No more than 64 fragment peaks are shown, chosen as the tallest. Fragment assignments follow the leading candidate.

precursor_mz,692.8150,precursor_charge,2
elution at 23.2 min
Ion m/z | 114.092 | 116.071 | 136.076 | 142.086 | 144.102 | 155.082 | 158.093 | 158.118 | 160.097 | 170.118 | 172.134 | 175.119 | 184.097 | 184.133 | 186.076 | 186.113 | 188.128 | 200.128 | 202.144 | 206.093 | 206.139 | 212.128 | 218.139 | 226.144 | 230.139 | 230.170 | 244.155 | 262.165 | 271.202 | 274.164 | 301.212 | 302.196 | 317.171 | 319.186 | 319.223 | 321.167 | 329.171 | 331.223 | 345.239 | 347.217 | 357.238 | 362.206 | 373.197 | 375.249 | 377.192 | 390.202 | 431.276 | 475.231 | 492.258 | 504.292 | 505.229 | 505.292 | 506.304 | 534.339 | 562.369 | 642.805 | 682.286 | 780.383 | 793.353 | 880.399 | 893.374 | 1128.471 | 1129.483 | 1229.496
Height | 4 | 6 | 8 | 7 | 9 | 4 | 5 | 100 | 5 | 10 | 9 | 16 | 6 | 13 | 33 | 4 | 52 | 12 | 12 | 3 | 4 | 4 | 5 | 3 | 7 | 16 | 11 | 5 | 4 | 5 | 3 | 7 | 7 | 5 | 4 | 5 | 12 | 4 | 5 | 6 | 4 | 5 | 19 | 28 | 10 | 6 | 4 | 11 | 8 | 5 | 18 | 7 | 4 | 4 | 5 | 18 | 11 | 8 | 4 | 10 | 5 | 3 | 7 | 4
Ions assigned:
175.119	y_1 +R
492.258	y_4 +PGY
880.399	y_6 +C[Carbamidomethyl]K[Succinyl]
390.202	b_1 +[TMT6plex]-C[Carbamidomethyl]
505.229	b_2 +D
893.374	b_4 +C[Carbamidomethyl]K[Succinyl]
158.093	y_1-NH3
377.192	y_3-H2O
475.231	y_4-NH3
362.206	a_1
136.076	immonium Y
230.170	tag ion
Peptide: [TMT6plex]-C[Carbamidomethyl]DC[Carbamidomethyl]K[Succinyl]PGYR
Confidence: 0.40
Alternative assignments: another sequence or form, 0.60
Observed mass: 1383.615 Da

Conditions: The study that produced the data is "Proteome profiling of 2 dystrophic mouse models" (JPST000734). Sample from Mus musculus. Digested with trypsin. Spectra from Q Exactive, fragmentation method HCD.